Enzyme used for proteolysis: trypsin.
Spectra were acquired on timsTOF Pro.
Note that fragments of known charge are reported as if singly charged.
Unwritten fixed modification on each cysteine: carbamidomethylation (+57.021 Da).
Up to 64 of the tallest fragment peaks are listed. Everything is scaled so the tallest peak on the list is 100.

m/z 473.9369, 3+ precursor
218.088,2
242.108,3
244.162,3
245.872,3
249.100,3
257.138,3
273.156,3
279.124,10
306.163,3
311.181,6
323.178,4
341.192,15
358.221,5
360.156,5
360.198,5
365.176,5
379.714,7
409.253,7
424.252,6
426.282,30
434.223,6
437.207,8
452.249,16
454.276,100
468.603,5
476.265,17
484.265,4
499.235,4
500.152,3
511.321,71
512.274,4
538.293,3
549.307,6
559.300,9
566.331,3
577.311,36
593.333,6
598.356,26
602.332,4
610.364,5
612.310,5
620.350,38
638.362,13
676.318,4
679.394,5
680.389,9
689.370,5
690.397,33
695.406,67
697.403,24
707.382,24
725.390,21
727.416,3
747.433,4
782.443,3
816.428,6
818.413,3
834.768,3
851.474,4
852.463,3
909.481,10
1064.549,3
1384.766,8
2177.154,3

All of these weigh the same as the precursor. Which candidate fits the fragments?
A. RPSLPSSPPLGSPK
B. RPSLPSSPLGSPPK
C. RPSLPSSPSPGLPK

C. The number of matched b and y ions is 8 for A, 8 for B and 10 for C.

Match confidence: near certain, 99%
Fragment matches: 244.162 is y(2), 511.321 is y(5), 598.356 is y(6), 695.406 is y(7), 782.443 is y(8), 341.192 is b(3), 454.276 is b(4), 638.362 is b(6), 725.390 is b(7), 909.481 is b(9), 851.474 is y(9)-18, 323.178 is b(3)-18, 620.350 is b(6)-18, 707.382 is b(7)-18, 426.282 is a(4), 610.364 is a(6), 452.249 is PSPGL internal